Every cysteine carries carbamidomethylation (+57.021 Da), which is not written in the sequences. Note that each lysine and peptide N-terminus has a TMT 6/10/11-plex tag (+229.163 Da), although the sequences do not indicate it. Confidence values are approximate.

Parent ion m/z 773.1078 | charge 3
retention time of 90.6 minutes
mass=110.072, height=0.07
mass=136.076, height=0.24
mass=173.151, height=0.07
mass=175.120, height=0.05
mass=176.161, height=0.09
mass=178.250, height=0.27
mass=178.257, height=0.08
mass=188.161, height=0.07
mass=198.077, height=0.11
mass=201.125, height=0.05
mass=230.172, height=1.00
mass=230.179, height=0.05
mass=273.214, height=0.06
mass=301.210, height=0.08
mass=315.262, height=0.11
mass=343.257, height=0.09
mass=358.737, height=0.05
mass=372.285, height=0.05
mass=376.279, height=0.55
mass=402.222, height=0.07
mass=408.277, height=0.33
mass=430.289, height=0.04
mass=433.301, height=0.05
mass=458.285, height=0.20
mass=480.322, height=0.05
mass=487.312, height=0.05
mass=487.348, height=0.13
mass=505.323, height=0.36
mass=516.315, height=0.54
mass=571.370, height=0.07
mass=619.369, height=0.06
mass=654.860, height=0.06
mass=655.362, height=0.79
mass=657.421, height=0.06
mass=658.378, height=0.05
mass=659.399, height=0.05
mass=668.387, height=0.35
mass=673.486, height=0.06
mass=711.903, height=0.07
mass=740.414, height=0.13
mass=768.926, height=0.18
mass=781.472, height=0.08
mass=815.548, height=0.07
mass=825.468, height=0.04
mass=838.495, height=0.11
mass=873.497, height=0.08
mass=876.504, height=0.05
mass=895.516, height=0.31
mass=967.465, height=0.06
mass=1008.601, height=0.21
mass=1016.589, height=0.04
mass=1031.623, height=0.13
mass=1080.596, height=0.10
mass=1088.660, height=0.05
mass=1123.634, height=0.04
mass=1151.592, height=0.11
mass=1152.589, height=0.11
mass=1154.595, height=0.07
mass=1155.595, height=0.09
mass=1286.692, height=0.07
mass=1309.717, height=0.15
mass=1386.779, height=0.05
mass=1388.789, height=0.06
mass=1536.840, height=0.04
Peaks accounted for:
ion	m/z
y1 +K	376.28
y2 +E	505.32
y3 +Y	668.39
y4 +L	781.47
y5 +G	838.50
y6 +G	895.52
y7 +L	1008.60
y8 +D	1123.63
y9 +Y	1286.69
b1 +I	343.26
b3 +KD	815.55
b3++	408.28
b5 +TD	1031.62
b5++	516.32
b7 +YD	1309.72
b7++	655.36
b8++ +L	711.90
b9++ +G	740.41
b10 +G	1536.84
b10++	768.93
b11++ +L	825.47
y2-H2O	487.31
a1	315.26
imm(Y)	136.08
whole tag	230.17
Proposed peptide: IKDTDYDLGGLYEK
Chance of being right: 98%
Modified residues: only the fixed ones
Elemental formula: C97[13C]12H172N19[15N]3O32
Calculated monoisotopic mass: 2316.2822 Da
Intensity explained: 67%
Bond coverage: 11 of 13
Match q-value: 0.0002
Source protein: lipoate--protein ligase (Dhaf_2894, B8FYJ4)
Taxon: Desulfitobacterium hafniense
Neutral mass: 2316.302 Da

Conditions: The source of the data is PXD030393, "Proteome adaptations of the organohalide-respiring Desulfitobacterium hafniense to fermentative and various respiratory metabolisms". Sample: Desulfitobacterium hafniense DCB-2. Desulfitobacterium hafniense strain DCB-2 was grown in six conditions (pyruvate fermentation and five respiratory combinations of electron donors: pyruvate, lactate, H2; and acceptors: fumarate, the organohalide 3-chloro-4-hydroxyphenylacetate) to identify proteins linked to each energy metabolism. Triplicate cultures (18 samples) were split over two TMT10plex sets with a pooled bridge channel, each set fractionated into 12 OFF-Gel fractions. The sample: strain: DCB-2; material: cells; extract: OFF-Gel peptide fraction; fraction: 01. Cleaved with trypsin. The peptide ions were fragmented by HCD; the mass spectrometer was Orbitrap Fusion Lumos.